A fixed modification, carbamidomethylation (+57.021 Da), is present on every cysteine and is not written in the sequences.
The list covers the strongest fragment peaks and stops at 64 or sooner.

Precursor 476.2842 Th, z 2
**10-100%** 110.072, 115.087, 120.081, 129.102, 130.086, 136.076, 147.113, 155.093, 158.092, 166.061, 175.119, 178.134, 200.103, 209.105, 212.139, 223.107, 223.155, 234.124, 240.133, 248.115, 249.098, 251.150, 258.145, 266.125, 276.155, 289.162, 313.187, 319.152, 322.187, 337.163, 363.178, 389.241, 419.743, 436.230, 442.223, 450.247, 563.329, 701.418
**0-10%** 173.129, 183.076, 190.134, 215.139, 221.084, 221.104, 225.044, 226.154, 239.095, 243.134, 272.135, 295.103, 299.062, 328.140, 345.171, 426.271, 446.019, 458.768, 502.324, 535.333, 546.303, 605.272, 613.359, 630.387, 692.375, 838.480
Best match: LHAQIIEK
Confidence: likely, 75%
Competing matches: LHAQILEK - long shot, 20%
Observed mass: 950.554 Da
Assigned peaks under the best match:
Imm-H 110.072
y1-H2O 129.102
y1-NH3 130.086
y1 147.113
a2 223.155
b2 251.150
y2-H2O 258.145
y2 276.155
internal-AQI 313.187
b3 322.187
internal-HAQ 337.163
y3 389.241
y7^2 419.743
internal-AQII 426.271
b4 450.247
y4 502.324
a5 535.333
b5-NH3 546.303
b5 563.329
y5-NH3 613.359
y5 630.387
y6 701.418
y7 838.480

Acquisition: The sample analysed here came from Homo sapiens. Fragmentation was carried out by HCD.